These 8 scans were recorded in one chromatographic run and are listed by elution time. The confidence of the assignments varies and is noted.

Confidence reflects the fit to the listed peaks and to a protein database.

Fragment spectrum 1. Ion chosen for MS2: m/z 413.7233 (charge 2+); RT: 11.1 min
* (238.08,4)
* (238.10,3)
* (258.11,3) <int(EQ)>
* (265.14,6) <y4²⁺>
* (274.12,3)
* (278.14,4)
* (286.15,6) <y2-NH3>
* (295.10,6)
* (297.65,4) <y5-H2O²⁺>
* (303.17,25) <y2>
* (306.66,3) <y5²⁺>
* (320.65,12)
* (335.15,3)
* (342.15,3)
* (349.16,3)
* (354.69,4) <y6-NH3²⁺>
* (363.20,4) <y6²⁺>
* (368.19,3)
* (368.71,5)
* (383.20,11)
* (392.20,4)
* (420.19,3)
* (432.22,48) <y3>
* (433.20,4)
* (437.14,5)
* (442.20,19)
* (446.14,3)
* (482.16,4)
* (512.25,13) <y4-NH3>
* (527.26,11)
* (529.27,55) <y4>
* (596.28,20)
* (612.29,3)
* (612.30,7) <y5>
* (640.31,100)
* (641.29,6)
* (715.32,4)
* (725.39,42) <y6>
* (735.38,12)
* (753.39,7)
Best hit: TIT(-18.01)PEQR
Confidence: high, 85%
Other candidates: something unlisted (very low, 15%)

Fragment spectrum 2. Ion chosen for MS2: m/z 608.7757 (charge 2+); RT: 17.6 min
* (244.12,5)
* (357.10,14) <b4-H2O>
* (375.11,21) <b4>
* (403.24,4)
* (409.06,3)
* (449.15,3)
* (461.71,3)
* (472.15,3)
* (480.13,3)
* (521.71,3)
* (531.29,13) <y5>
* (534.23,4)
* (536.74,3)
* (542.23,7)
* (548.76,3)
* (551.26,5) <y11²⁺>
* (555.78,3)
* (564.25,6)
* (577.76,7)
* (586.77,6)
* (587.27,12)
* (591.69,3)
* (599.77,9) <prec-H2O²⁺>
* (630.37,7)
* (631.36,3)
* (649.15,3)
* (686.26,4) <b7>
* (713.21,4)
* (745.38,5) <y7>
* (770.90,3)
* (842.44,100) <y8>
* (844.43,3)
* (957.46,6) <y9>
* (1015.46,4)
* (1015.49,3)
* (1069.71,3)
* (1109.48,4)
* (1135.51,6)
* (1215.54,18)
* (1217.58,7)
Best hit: DSGDPDVEAGVR
Confidence: very high, 99%

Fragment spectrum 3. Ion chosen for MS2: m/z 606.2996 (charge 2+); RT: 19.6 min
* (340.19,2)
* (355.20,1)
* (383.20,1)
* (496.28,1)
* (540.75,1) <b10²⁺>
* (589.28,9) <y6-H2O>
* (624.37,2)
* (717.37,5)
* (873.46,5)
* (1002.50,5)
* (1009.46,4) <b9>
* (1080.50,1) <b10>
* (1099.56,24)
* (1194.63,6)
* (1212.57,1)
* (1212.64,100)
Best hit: YTSRPSTTDAL
Confidence: low, 60%
Other candidates: something unlisted (low, 40%)

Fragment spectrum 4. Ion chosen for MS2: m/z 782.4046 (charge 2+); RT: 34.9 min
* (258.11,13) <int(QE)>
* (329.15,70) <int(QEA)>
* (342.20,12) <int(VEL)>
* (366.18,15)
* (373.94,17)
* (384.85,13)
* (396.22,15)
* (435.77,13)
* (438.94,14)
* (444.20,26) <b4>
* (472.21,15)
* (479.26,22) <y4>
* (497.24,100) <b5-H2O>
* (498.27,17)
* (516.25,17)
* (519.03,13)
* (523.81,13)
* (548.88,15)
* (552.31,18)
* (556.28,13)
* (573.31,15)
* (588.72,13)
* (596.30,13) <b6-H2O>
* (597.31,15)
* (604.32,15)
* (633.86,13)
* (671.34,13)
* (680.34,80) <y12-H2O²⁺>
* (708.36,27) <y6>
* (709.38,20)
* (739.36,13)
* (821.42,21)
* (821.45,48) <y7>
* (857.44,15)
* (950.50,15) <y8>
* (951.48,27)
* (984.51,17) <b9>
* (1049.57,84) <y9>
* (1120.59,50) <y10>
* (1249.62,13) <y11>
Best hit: SVQEAVELQTAW(+3.99)AK
Confidence: high, 85%
Other candidates: something unlisted (very low, 15%)

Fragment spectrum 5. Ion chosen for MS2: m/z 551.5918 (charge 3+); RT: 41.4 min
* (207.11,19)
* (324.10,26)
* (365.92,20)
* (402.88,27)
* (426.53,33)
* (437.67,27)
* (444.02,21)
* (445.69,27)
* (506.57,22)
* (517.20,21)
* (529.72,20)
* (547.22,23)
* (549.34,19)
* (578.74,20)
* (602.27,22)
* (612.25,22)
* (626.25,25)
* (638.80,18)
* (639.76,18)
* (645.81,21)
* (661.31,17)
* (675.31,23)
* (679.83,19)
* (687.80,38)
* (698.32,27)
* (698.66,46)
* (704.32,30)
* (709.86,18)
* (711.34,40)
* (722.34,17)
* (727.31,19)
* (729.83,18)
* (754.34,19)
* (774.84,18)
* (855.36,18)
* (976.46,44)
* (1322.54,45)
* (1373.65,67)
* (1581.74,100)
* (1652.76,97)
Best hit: none found

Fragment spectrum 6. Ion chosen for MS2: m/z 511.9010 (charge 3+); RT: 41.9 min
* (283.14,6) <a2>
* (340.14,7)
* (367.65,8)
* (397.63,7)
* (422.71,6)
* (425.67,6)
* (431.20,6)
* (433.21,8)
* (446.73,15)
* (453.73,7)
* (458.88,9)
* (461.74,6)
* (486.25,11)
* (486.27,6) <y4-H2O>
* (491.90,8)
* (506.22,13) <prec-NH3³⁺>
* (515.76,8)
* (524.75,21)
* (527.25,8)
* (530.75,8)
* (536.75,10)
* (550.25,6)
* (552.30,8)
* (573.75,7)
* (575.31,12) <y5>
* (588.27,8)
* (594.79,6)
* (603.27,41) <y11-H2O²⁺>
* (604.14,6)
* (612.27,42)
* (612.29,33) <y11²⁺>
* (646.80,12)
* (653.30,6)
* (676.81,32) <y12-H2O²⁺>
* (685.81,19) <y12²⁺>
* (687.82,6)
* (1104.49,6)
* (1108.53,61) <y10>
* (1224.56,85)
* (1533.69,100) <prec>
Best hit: YFDGEPVIAEISR with a calcium ion in place of two protons (+37.947 Da) (unlocalised)
Confidence: low, 40%
Other candidates: something unlisted (low, 60%)

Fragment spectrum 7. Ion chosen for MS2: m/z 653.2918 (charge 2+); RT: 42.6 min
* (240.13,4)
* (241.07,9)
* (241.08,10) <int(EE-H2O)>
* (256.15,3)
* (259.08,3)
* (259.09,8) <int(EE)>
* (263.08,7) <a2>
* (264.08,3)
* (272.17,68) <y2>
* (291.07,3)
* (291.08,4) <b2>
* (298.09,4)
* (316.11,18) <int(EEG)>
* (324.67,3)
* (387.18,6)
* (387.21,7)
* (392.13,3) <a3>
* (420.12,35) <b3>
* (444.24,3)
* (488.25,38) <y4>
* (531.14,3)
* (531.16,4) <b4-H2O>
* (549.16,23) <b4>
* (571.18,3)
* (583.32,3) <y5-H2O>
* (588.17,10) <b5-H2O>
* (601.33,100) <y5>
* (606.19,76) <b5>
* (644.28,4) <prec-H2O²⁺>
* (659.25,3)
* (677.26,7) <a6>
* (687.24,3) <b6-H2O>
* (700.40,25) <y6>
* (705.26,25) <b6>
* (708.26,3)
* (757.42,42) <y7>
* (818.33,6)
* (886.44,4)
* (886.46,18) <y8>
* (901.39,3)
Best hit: C(+39.99)FEEGVITDPR
Confidence: moderate, 75%
Other candidates: something unlisted (very low, 25%)

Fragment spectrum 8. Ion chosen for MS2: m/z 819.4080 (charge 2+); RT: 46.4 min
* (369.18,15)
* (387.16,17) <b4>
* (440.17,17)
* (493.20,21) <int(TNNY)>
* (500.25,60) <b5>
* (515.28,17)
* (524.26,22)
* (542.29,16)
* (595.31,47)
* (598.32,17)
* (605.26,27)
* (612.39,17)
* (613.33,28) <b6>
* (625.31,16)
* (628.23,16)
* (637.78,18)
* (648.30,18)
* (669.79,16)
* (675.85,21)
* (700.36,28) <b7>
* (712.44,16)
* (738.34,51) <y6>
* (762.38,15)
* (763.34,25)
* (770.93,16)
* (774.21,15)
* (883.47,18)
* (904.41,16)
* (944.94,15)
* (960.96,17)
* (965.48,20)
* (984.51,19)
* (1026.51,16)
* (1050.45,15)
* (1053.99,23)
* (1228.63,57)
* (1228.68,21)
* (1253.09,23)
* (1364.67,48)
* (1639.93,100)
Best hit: NASNLISTVTNNYIN
Confidence: high, 85%
Other candidates: something unlisted (very low, 15%)

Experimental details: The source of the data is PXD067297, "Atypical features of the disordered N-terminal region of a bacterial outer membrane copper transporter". Sampled organism(s): Caulobacter vibrioides NA1000. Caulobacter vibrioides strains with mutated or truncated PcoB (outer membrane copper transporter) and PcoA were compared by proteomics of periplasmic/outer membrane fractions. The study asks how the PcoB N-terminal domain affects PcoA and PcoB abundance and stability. Recorded for this sample: strain: NA1000; medium: PYE. Peptides were produced with trypsin as the protease. Instrument = timsTOF Pro.